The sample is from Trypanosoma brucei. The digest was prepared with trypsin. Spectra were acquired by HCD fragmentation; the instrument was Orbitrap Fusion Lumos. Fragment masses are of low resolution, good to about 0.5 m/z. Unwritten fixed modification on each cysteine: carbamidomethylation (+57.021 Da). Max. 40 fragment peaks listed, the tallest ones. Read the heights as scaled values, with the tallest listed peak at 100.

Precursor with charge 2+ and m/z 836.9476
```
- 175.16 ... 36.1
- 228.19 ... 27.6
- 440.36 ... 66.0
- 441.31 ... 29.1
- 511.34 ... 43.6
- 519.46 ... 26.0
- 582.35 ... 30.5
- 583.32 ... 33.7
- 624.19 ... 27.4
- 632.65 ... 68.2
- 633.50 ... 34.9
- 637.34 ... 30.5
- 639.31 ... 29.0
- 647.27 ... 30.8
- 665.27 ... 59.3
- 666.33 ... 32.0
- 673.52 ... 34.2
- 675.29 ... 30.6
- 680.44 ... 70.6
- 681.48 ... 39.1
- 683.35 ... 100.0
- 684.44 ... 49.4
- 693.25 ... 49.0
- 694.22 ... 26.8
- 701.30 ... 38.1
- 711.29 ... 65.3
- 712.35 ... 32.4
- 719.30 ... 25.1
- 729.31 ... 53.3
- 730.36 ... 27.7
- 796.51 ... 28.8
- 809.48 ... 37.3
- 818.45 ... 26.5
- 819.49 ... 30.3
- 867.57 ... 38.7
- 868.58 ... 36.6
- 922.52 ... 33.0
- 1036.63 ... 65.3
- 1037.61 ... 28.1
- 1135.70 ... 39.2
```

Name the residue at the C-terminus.
That is arginine (R).

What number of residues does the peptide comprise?
Length: 15 residues.

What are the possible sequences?
VGFSFVNLEPISHAR, probability 99%

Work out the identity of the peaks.
175.16 [y1], 583.32 [y5], 680.44 [y6], 809.48 [y7], 922.52 [y8], 1036.63 [y9], 1135.70 [y10], 637.34 [b6], 228.19 [y2-H2O], 681.48 [y6 isotope], 1037.61 [y9 isotope]

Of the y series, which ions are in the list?
y1, y5, y6, y7, y8, y9 and y10.

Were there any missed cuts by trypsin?
Missed cleavages: none.

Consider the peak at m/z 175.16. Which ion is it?
Peak at m/z 175.16, assigned y1: the last residue (R), charge 1+.